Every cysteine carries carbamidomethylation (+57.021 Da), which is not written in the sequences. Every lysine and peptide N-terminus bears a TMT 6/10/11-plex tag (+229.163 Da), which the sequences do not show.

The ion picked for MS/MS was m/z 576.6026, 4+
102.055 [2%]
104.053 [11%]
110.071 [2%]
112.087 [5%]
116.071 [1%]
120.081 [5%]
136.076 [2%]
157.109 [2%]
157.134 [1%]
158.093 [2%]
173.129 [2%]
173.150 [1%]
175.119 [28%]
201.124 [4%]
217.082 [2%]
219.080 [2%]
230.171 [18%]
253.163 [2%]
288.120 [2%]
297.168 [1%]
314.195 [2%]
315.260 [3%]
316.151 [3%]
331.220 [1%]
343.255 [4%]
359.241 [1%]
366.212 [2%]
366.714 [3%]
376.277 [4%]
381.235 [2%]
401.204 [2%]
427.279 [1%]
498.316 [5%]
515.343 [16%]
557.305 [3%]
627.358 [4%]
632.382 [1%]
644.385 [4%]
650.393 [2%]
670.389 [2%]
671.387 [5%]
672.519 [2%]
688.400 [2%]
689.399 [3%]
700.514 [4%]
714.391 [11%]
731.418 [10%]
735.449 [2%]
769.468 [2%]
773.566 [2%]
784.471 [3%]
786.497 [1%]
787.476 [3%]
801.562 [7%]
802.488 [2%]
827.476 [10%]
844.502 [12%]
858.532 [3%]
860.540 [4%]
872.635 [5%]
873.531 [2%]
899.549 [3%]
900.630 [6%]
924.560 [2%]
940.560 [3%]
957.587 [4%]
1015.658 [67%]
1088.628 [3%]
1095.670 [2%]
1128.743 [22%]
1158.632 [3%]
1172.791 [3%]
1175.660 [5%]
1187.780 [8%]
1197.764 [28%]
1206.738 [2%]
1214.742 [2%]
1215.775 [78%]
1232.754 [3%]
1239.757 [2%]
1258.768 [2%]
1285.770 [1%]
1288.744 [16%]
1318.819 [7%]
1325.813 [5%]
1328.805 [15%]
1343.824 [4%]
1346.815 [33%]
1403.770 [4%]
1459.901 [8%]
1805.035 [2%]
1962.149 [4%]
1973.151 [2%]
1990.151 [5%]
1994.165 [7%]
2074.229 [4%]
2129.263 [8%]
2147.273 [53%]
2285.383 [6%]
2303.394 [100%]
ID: IKTVDISMILSEAIRR
Estimated probability: 99%
Runners-up: nothing close
Modifications: only the fixed ones
Bonds covered: 14 of 15
Precursor neutral mass: 2302.381 Da
Order taken from the database: A13-I14
Fragment annotation:
mz,ion
102.055,imm. E
104.053,imm. M
112.087,imm. R-NH3
157.109,y1-H2O
158.093,y1-NH3
173.129,int. TV-CO
175.119,y1
201.124,int. TV
217.082,int. SE
219.080,int. SM
230.171,intact tag
288.120,int. SEA
314.195,y2-NH3
315.260,a1
316.151,int. TVD
331.220,y2
343.255,b1
366.212,y6^2
401.204,int. LSEA
427.279,y3-NH3
498.316,y4-NH3
515.343,y4
627.358,y5-NH3
644.385,y5
672.519,a2
700.514,b2
714.391,y6-NH3
731.418,y6
773.566,a3
801.562,b3
827.476,y7-NH3
844.502,y7
872.635,a4
900.630,b4
940.560,y8-NH3
957.587,y8
1015.658,b5
1088.628,y9
1128.743,b6
1158.632,y10-NH3
1175.660,y10
1187.780,a7
1197.764,b7-H2O
1215.775,b7
1288.744,y11
1318.819,a8
1328.805,b8-H2O
1346.815,b8
1403.770,y12
1459.901,b9
2303.394,parent

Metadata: Species sampled: Homo sapiens. The sample: strain: iPSC line with NKX2-1 GFP and SFTPC tdTomato reporters; material: iPSC-derived alveolar epithelial type 2 cells; genotype: doxycycline-inducible KRAS G12D in AAVS1; extract: whole proteome; tmt mix: doxycycline vs vehicle. The sample was digested using trypsin. Spectra from Q Exactive HF-X. Processing: isotope clusters collapsed and converted to charge 1; other peaks left as measured.